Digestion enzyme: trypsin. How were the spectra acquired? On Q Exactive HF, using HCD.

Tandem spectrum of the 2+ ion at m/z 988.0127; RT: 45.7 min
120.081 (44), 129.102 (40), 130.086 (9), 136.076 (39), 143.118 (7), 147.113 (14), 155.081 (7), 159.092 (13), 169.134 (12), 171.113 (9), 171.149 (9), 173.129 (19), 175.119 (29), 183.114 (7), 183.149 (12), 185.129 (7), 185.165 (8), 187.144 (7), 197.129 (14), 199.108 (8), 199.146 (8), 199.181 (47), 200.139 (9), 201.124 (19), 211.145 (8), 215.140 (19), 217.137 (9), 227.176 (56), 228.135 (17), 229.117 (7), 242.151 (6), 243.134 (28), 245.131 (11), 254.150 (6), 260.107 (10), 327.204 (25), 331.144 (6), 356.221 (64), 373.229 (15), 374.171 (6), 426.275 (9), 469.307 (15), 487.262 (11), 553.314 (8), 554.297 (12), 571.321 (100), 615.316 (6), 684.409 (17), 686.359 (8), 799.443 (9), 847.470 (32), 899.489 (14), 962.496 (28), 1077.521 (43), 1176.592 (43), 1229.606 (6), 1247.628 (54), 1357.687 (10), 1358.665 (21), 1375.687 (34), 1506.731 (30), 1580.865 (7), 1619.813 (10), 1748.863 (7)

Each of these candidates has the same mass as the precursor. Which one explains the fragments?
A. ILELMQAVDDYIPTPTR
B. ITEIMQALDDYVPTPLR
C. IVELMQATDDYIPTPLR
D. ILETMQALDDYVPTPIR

A, peptide ILELMQAVDDYIPTPTR. The number of matched b and y ions is 16 for A, 2 for B, 1 for C and 5 for D.

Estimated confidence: 0.99
Ion assignments:
mz,ion
136.076,immonium Y
143.118,internal AV-CO
171.113,internal AV
175.119,y1+
183.149,internal IP-CO
199.108,internal PT
199.181,a2+
211.145,internal IP
215.140,internal LE-CO
217.137,internal LM-CO
227.176,b2+
243.134,internal LE
245.131,internal LM
260.107,internal MQ
331.144,internal MQA
356.221,b3+
469.307,b4+
487.262,internal LELM
553.314,y5-H2O+
554.297,y5-NH3+
571.321,y5+
615.316,y11-H2O++
684.409,y6+
799.443,b7+
847.470,y7+
962.496,y8+
1077.521,y9+
1176.592,y10+
1229.606,y11-H2O+
1247.628,y11+
1357.687,y12-H2O+
1358.665,y12-NH3+
1375.687,y12+
1506.731,y13+
1619.813,y14+
1748.863,y15+